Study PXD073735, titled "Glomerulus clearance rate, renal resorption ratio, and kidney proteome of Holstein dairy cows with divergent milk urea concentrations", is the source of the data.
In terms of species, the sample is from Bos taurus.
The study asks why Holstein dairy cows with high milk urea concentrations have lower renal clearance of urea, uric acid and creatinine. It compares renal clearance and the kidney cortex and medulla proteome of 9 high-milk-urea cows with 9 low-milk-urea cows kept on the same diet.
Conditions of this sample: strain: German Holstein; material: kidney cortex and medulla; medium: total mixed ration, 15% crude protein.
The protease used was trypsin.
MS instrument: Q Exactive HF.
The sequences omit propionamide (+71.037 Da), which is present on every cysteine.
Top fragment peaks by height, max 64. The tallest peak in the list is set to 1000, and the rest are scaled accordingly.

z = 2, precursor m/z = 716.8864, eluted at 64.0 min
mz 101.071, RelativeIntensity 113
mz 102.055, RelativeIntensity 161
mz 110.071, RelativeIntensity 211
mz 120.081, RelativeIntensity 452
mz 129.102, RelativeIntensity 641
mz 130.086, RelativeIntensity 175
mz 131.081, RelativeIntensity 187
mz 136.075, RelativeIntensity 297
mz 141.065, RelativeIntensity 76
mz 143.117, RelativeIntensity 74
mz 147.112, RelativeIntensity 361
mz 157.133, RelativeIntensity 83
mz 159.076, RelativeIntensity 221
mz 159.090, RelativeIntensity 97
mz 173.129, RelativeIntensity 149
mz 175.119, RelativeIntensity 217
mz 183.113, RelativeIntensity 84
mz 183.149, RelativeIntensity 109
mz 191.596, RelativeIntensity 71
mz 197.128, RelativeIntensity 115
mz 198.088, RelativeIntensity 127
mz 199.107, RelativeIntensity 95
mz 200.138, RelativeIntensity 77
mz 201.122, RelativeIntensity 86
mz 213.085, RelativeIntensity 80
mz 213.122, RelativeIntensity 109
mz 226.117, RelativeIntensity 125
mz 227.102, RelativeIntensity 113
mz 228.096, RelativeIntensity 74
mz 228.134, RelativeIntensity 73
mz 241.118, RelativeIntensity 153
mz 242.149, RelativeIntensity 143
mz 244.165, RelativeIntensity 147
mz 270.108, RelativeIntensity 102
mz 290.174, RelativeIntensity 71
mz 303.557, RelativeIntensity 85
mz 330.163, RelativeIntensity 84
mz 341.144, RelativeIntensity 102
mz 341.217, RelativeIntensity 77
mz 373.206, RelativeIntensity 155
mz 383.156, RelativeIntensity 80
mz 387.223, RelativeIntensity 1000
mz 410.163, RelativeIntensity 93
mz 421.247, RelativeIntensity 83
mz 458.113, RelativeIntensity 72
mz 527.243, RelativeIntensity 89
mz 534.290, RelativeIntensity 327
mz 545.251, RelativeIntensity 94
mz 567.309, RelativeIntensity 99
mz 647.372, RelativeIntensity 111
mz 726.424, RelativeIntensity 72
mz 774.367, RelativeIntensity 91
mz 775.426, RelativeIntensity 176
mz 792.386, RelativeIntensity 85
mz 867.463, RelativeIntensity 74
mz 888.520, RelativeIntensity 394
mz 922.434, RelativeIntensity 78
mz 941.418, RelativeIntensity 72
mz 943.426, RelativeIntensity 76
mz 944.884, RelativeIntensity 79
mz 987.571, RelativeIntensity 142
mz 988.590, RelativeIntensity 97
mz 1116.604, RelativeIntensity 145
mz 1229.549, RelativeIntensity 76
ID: ASGTEVIQLFPE(me)K
Reliability: 0.90
Molecular formula: C65H105N15O21; Error: -1.9 ppm; Bonds covered: 9 of 12; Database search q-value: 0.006; Stretches of unproven order: A1-S2, G3-E5
Labelled peaks: y1+ at 147.112 | y2+ at 290.174 | y3+ at 387.223 | y4+ at 534.290 | y5+ at 647.372 | y6+ at 775.426 | y7+ at 888.520 | y8+ at 987.571 | b2+ at 159.076 | b6+ at 545.251 | y1-H2O+ at 129.102 | y1-NH3+ at 130.086 | b2-H2O+ at 141.065 | b3-H2O+ at 198.088 | b6-H2O+ at 527.243 | a2+ at 131.081 | int PE(me)-CO at 213.122 | int PE(me) at 241.118 | int IQ at 242.149 | int TEV at 330.163 | int VIQ at 341.217 | immonium Q at 101.071 | immonium E at 102.055 | immonium F at 120.081